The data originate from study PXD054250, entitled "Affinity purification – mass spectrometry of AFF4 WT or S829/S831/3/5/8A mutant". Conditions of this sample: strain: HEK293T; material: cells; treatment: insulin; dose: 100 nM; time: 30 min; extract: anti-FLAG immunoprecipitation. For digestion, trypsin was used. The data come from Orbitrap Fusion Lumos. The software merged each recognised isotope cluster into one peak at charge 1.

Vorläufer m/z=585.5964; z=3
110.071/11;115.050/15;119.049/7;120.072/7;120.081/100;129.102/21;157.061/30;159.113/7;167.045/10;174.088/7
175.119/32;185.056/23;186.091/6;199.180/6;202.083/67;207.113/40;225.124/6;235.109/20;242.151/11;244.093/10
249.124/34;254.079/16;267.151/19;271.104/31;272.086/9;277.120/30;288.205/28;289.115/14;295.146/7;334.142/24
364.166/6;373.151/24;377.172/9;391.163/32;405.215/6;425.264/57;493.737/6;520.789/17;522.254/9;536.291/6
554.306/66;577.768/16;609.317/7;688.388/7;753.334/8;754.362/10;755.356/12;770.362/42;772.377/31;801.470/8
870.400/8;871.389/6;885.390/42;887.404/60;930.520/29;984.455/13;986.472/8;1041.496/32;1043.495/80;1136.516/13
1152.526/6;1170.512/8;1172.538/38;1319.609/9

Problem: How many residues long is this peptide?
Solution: 14 residues in total.

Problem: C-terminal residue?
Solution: Arginine, R.

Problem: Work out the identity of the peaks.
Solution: 110.07 -> imm H, 120.08 -> imm F, 174.09 -> a2, 175.12 -> y1, 185.06 -> b2-NH3, 202.08 -> b2, 207.11 -> int(SF-CO), 235.11 -> int(SF), 249.12 -> int(FE-CO), 267.15 -> int(FF-CO), 271.10 -> b3-H2O, 272.09 -> b3-NH3, 277.12 -> int(FE), 288.21 -> y2, 289.12 -> b3, 295.15 -> int(FF), 334.14 -> int(FEG), 425.26 -> y3, 493.74 -> y7²⁺, 522.25 -> y8²⁺, 536.29 -> y4-H2O, 554.31 -> y4, 577.77 -> y9-H2O²⁺, 754.36 -> y5-H2O, 755.36 -> y5-NH3, 772.38 -> y5, 887.40 -> y6, 986.47 -> y7, 1043.50 -> y8, 1172.54 -> y9, 1319.61 -> y10

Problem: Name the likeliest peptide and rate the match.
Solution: SNSFFEGVDW(diox)EHIR
Match probability: 90%

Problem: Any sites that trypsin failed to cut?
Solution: The peptide contains none.

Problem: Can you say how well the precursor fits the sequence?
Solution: The theoretical m/z is 585.5971, which gives an error of -1.3 ppm.